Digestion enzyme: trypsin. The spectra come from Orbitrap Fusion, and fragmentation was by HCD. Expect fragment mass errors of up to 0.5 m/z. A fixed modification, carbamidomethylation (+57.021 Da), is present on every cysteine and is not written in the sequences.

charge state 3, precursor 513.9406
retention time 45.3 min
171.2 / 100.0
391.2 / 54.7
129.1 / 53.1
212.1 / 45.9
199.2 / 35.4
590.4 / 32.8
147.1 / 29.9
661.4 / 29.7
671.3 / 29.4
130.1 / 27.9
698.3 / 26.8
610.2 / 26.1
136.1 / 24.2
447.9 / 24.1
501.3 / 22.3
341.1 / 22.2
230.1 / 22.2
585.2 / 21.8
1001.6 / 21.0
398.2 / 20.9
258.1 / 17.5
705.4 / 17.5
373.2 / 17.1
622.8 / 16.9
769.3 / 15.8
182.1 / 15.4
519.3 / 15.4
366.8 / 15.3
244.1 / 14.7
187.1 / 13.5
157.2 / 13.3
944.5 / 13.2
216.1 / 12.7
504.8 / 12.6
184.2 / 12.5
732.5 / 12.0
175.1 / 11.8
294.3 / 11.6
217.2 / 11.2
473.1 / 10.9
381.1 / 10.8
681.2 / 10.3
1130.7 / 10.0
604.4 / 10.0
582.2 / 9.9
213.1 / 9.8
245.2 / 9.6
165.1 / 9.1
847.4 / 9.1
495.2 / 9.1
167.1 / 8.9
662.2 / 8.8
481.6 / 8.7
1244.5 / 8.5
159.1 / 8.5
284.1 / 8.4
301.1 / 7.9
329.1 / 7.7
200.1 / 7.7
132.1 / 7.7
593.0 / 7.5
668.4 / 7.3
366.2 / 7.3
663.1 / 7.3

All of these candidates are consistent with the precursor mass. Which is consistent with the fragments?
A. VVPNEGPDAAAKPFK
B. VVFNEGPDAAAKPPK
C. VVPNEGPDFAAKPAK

A - VVPNEGPDAAAKPFK. The counts of b and y ions that match are 18 for A, 7 for B and 16 for C.

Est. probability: 99%
Labelled peaks:
171.2 → a2
391.2 → y3
129.1 → y1-H2O
199.2 → b2
590.4 → y5
147.1 → y1
661.4 → y6
671.3 → y13++
447.9 → y13+++
501.3 → y10++ or y4-H2O
1001.6 → y10
373.2 → y3-H2O
622.8 → y12++
519.3 → y4
366.8 → y7++
944.5 → y9
732.5 → y7
294.3 → y2
1130.7 → y11
847.4 → y8
662.2 → y6 M+1
1244.5 → y12